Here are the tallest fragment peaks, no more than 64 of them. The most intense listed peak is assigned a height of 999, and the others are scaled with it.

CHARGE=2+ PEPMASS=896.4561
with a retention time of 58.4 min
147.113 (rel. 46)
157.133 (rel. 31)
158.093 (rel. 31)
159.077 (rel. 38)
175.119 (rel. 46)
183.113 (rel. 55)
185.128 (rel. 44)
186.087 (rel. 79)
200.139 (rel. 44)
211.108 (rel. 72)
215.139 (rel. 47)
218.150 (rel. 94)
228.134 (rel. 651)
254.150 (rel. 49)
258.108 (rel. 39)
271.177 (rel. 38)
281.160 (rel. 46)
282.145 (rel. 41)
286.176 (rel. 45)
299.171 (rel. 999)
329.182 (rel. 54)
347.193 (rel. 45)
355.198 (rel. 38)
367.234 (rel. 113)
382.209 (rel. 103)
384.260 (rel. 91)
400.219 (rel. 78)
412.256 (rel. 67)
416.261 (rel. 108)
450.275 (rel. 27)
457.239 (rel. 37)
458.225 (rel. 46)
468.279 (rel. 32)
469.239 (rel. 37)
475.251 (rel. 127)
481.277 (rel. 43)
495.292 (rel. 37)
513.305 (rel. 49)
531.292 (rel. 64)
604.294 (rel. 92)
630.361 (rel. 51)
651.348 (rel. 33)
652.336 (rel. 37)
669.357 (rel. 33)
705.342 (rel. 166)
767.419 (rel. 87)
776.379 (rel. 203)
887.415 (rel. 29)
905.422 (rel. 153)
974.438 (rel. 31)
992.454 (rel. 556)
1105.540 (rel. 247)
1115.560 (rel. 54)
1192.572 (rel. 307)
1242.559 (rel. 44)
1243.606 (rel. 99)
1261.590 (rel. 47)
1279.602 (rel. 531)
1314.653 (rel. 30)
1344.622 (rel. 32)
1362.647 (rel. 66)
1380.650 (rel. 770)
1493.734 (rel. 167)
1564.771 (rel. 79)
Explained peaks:
  147.113 y_1 +K
  218.150 y_2 +A
  347.193 y_3 +E
  475.251 y_4 +Q
  604.294 y_5 +E
  705.342 y_6 +T
  776.379 y_7 +A
  905.422 y_8 +E
  992.454 y_9 +S
  1105.540 y_10 +L
  1192.572 y_11 +S
  1279.602 y_12 +S
  1380.650 y_13 +T
  1493.734 y_14 +L
  1564.771 y_15 +A
  228.134 b_2 +LN
  299.171 b_3 +A
  412.256 b_4 +L
  513.305 b_5 +T
  329.182 y_3-H2O
  457.239 y_4-H2O
  458.225 y_4-NH3
  887.415 y_8-H2O
  974.438 y_9-H2O
  1261.590 y_12-H2O
  1362.647 y_13-H2O
  211.108 b_2-NH3
  281.160 b_3-H2O
  282.145 b_3-NH3
  495.292 b_5-H2O
  669.357 b_7-H2O
  200.139 a_2
  271.177 a_3
  384.260 a_4
  157.133 AL-CO internal
  158.093 NA-CO internal
  185.128 AL internal
  186.087 NA internal
  215.139 LT internal
  258.108 EQ internal
  286.176 ALT internal
  400.219 NALT internal
Top hit: LNALTSSLSEATEQEAK, probability 99%
PTMs: none
Molecular formula: C74H126N20O31
Explained intensity: 84%
Bond coverage: 15 of 16
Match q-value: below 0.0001
Observed mass: 1790.898 Da
Residues the ladder does not order: L1-N2
Likely interfering peptide: SAVGPIHFAC[Carbamidomethyl]SDMAGAGYQHVDGAIR, 3+, precursor 896.41. Ions: b_2 159.077, y_1 175.119, y_4 416.261, y_5 531.292, y_6 630.361, y_7 767.419, y_10 1115.560, b_12 1242.559, y_13 1314.653

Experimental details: Biological source: Microbacterium sp. Proteins were separated by SDS-PAGE, gel bands were excised and digested with trypsin, and peptides were analysed by nanoLC-MS/MS with a 180-min gradient on a Q Exactive HF. The sample: strain: HG3. Proteolysis was carried out with trypsin. Instrument | Q Exactive HF.